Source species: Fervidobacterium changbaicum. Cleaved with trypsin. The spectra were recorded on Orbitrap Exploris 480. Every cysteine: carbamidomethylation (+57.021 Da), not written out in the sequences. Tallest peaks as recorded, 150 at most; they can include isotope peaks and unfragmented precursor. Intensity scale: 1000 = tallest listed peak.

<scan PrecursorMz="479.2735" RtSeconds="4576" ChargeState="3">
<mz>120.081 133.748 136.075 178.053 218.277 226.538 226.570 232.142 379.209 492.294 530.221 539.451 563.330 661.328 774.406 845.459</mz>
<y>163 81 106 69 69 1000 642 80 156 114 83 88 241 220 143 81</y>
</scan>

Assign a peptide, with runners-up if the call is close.
VFREEIVAIFGR
Match confidence: high
Also possible: -

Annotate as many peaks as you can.
232.142 y2; 379.209 y3; 492.294 y4; 563.330 y5; 661.328 b5; 774.406 b6; 120.081 Imm-F